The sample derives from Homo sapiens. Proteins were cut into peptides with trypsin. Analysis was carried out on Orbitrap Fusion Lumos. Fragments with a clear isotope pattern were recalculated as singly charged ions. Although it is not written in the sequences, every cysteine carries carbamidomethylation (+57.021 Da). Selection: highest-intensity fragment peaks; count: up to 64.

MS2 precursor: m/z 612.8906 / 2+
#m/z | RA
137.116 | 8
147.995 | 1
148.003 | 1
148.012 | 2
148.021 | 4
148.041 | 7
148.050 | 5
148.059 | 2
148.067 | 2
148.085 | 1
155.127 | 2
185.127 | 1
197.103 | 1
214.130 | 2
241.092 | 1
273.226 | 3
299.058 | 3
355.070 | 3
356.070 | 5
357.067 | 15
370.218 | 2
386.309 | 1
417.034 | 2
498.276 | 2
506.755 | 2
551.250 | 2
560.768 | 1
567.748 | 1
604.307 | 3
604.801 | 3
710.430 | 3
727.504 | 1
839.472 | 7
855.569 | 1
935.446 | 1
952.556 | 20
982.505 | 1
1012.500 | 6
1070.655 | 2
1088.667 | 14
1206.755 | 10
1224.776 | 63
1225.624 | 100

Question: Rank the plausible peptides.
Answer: {"K[Label:13C(6)15N(2)]K[Label:13C(6)15N(2)]LEVLQSQK[Label:13C(6)15N(2)]": 0.99}

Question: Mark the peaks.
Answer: y1 155.127, y3 370.218, y4 498.276, y6 710.430, y7 839.472, y8 952.556, y9 1088.667, b2 273.226, b3 386.309, b6 727.504, b7 855.569, b9 1070.655, y1-18 137.116, parent 1224.776

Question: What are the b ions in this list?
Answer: b2, b3, b6, b7 and b9.

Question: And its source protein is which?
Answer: Tyrosine-protein phosphatase non-receptor type 6 (PTPN6, P29350), residues 521 to 530.

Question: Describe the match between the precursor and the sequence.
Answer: Calc. m/z 612.8905, error +0.2 ppm.